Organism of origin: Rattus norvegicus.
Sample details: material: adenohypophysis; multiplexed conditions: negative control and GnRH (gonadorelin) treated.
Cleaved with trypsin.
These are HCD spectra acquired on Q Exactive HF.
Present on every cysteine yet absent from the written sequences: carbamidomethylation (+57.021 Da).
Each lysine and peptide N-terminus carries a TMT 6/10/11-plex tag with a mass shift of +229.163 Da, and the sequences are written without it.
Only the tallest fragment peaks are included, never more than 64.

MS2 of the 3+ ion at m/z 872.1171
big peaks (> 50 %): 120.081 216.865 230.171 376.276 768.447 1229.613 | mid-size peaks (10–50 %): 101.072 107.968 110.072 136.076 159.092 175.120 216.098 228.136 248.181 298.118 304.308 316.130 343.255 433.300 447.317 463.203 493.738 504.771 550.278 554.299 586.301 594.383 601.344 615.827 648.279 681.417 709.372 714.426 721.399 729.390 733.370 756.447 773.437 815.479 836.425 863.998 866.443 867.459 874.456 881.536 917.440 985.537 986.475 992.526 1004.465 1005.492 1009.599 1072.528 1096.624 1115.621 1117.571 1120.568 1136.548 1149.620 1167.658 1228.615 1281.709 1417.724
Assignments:
mz,ion
376.276,y1
433.300,y2
1149.620,y8
1136.548,y17^2
343.255,b1
601.344,b3
714.426,b4
874.456,b5
866.443,precursor-NH3^3
101.072,Q immonium
120.081,F immonium
230.171,tag ion
Candidate: LEELCPFPLDSLQQEMGK with a sodium ion in place of a proton (+21.982 Da); the site is not settled
Confidence: 40%
Observed mass: 2613.329 Da